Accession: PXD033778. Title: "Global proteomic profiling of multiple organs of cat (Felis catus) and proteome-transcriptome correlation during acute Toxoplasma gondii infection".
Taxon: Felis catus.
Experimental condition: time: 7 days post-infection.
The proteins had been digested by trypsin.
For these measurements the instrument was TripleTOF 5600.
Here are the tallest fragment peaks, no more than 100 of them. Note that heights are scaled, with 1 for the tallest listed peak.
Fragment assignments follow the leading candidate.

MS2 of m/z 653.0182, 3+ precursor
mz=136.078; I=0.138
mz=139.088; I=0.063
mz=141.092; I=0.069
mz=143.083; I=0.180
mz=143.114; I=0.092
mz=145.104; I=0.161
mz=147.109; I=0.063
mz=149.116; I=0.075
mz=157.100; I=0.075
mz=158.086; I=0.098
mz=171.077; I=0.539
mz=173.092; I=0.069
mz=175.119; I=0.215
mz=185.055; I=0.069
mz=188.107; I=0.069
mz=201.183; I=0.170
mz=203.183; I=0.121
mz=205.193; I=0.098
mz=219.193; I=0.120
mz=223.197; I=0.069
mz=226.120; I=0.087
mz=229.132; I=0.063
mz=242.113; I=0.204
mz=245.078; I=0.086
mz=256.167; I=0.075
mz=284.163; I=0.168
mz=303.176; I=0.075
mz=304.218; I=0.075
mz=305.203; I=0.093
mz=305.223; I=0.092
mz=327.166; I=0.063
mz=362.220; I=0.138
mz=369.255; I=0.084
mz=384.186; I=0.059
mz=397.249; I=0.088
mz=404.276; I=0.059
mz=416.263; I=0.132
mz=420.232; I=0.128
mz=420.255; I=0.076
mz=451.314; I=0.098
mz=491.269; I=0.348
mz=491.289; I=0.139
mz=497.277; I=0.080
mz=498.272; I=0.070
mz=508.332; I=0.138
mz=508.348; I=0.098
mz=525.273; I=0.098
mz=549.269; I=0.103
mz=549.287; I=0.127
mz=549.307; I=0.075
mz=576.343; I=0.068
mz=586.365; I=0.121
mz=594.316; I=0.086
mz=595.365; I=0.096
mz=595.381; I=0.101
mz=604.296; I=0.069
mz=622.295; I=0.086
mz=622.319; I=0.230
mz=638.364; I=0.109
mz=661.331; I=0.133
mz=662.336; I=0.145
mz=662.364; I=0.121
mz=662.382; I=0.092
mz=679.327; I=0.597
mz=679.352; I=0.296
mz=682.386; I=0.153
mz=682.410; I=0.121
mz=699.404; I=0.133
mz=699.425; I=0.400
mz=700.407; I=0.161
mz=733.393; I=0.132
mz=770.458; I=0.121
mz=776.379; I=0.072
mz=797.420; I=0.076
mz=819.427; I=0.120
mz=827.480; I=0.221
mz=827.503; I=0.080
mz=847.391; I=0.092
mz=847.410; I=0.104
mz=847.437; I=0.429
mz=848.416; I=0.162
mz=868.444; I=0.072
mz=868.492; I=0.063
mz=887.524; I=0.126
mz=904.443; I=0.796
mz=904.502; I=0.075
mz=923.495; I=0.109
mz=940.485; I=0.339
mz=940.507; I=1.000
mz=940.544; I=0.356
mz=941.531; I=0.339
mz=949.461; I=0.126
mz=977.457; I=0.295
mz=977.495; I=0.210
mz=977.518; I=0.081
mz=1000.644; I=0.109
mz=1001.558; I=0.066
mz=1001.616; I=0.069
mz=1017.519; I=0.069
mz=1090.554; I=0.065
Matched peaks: 420.232 = b1, 451.314 = y1, 508.332 = y2, 549.287 = b2, 595.365 = y3, 604.296 = y9-NH3++, 662.364 = b3, 682.410 = y4, 733.393 = b4, 848.416 = b5, 977.457 = b6, 1090.554 = b7
Likeliest peptide: (itraq8)-DELADEIANSSGK(itraq8)
Certainty: 90%
Runners-up: nothing close
Mods: an iTRAQ 8-plex tag on the N-terminus and an iTRAQ 8-plex tag on K13
Formula: C68[13C]14H137N21[15N]2O31
Calculated mass: 1956.0261 Da
Mass error: +3.4 ppm
Intensity explained: 10%
Bond coverage: 11 of 12
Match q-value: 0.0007
Protein: Myosin-9 (MYH9, A0ABI7YXZ1)
Protein's organism: Felis catus
Order not fixed by the main ion series: A8-N9